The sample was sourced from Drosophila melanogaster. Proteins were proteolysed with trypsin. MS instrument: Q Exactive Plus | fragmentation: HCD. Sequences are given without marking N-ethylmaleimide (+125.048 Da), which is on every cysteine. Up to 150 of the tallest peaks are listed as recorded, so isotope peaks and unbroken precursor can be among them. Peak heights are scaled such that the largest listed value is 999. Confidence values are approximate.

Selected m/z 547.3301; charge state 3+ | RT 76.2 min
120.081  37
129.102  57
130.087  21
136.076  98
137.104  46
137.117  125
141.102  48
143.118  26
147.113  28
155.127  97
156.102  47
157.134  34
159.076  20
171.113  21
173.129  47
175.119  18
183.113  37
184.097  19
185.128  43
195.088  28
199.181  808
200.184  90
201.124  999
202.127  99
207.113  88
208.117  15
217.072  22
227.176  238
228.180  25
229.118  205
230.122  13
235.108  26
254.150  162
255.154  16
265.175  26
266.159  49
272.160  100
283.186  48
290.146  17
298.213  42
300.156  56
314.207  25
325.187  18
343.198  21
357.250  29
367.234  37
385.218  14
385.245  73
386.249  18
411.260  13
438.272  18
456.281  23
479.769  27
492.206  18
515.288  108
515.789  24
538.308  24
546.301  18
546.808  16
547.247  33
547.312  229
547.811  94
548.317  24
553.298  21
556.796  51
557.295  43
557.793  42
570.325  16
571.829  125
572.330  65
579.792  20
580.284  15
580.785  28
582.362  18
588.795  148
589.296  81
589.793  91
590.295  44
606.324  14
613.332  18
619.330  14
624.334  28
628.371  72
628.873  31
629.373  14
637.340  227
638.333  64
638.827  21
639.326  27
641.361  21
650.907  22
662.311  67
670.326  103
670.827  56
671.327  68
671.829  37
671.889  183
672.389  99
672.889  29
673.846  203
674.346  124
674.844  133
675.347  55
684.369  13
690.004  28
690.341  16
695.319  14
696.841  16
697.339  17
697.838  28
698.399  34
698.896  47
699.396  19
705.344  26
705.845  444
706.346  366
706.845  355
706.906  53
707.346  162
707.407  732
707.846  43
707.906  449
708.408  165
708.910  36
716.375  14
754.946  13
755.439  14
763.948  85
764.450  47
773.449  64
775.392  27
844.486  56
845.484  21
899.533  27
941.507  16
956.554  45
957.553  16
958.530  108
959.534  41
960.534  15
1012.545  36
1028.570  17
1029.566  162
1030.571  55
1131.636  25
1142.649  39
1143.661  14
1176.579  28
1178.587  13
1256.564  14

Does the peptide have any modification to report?
Yes, report a heavy SILAC label on K10 and a heavy SILAC label on K15.

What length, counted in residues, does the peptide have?
15 amino acid residues.

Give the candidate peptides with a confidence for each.
LIASLLANAK(+8)PQEQK(+8)
Probability: 99%
Also possible: none close

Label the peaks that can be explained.
201.124: int(SL); 199.181: a2; 707.407: y13++; 707.906: y13++ iso1; 227.176: b2; 637.340: y5; 671.889: y12++; 708.408: y13++ iso2; 254.150: int(IAS-H2O); 1029.566: y9; 137.117: y1-H2O; 571.829: y10++; 515.288: y9++; 958.530: y8; 272.160: int(IAS); 202.127: int(SL) iso1; 672.389: y12++ iso1; 155.127: y1; 200.184: a2 iso1; 763.948: y14++; 385.245: b4; 628.371: y11++; 572.330: y10++ iso1; 773.449: y6; 844.486: y7; 1030.571: y9 iso1; 266.159: y2-NH3; 283.186: y2; 764.450: y14++ iso1; 173.129: int(SL-CO); 698.896: y13-NH3++; 185.128: int(IA); 298.213: b3; 959.534: y8 iso1; 1142.649: y10; 183.113: int(SL-H2O); 367.234: b4-H2O; 708.910: y13++ iso3; 1012.545: y9-NH3; 698.399: y13-H2O++; 157.134: int(IA-CO); 628.873: y11++ iso1; 357.250: a4; 672.889: y12++ iso2; 479.769: y8++; 265.175: y2-H2O; 314.207: int(SLL); 228.180: b2 iso1; 515.789: y9++ iso1; 845.484: y7 iso1; 159.076: int(AS); 699.396: y13-NH3++ iso1; 386.249: b4 iso1; 941.507: y8-NH3; 255.154: int(IAS-H2O) iso1; 960.534: y8 iso2; 755.439: y6-H2O; 629.373: y11++ iso2; 1143.661: y10 iso1; 619.330: y5-H2O; 754.946: y14-H2O++

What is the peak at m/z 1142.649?
At m/z 1142.649 the ion is y10, which denotes the last 10 residues (LANAKPQEQK), charge 1+.

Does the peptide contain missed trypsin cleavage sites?
Missed sites: 0.